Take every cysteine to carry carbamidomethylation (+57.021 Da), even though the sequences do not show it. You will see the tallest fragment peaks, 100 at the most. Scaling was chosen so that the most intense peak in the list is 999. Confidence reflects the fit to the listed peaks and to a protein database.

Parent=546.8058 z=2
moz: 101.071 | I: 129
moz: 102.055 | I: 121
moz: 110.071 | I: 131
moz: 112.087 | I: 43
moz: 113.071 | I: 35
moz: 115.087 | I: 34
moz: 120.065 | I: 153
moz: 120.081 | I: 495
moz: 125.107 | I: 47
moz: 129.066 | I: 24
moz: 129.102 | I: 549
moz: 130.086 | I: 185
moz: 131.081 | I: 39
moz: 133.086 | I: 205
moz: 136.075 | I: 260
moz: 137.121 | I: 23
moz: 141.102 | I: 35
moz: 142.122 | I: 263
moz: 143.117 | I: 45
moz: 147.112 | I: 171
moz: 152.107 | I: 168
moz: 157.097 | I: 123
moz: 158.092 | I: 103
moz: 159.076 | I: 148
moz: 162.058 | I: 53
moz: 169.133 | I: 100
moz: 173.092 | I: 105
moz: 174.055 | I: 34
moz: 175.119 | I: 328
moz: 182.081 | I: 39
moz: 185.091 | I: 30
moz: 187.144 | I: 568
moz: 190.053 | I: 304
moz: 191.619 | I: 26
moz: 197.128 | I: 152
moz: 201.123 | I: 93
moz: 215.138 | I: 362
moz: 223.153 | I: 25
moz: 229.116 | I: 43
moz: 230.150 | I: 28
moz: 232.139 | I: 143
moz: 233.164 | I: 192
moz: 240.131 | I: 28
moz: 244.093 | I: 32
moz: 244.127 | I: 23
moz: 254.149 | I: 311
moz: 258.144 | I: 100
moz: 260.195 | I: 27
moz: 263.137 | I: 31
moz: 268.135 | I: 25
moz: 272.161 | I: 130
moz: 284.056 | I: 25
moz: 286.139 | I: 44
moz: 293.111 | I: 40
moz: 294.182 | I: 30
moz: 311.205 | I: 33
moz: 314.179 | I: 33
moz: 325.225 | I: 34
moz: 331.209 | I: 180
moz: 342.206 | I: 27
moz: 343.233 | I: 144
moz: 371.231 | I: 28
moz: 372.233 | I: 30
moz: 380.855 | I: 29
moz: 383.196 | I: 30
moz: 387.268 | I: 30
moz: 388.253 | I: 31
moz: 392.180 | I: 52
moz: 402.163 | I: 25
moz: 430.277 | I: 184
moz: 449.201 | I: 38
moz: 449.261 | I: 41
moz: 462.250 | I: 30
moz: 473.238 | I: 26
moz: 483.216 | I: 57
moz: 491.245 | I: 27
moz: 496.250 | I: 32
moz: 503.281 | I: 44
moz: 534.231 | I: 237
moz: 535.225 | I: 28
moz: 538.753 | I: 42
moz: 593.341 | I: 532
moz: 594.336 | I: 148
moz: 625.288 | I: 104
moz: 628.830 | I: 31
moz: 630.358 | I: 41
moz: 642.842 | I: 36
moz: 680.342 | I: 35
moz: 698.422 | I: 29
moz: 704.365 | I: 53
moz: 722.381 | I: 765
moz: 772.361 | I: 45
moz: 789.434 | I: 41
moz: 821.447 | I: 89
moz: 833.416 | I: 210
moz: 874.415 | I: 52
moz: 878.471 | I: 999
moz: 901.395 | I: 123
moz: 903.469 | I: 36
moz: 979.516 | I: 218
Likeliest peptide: LTGVEYVVGR (prob. 99%)
Modifications: none; Molecular formula: C49H81N13O15; Calculated mass: 1091.5975 Da; Precursor mass error: -0.4 ppm; Organism: Homo sapiens
Interpreted peaks:
102.06,E immonium
112.09,R-NH3 immonium
129.10,internal GV-CO
131.08,internal TG-CO
136.08,Y immonium
157.10,internal GV
158.09,y1-NH3
159.08,internal TG
175.12,y1
187.14,a2
197.13,b2-H2O
201.12,internal VE-CO
215.14,b2
229.12,internal VE
232.14,y2
254.15,b3-H2O
258.14,internal TGV
263.14,internal YV
272.16,b3
286.14,internal GVE
293.11,internal EY
314.18,y3-NH3
331.21,y3
343.23,a4
371.23,b4
392.18,internal VEY
430.28,y4
449.20,internal GVEY
491.25,internal VEYV
593.34,y5
704.37,y6-H2O
722.38,y6
821.45,y7
878.47,y8
979.52,y9

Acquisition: Sample origin: Homo sapiens. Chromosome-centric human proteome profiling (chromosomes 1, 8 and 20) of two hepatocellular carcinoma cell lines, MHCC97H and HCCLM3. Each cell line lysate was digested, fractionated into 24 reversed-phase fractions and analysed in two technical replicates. Experimental condition: run type: fraction series; strain: HCCLM3; material: cells; health: hepatocellular carcinoma; method: Q Exactive, data-dependent LC-MS/MS. Fragmentation type: HCD.